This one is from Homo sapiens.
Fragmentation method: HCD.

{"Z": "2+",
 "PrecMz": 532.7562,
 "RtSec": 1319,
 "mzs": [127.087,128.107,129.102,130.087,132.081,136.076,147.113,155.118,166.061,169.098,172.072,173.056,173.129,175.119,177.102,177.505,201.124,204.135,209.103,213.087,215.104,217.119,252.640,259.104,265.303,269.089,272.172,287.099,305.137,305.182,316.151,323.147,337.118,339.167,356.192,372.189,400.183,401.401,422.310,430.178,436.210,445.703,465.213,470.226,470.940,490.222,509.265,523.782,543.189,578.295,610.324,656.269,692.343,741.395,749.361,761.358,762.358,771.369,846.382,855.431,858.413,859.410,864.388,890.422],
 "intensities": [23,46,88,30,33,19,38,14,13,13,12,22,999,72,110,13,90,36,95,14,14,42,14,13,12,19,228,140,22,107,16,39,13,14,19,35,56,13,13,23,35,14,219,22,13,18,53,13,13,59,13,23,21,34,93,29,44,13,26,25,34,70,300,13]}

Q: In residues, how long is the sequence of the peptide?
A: 10 residues in total.

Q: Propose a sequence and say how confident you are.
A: TVDGNIC[Carbamidomethyl]TGK, probability 99%

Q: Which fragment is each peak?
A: 147.113: y1; 204.135: y2; 305.182: y3; 465.213: y4; 578.295: y5; 692.343: y6; 749.361: y7; 864.388: y8; 201.124: b2; 316.151: b3; 129.102: y1-H2O; 130.087: y1-NH3; 846.382: y8-H2O; 173.129: a2; 172.072: int(GN); 173.056: int(DG); 215.104: int(VD); 287.099: int(DGN); 400.183: int(DGNI)

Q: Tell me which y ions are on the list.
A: y1, y2, y3, y4, y5, y6, y7 and y8.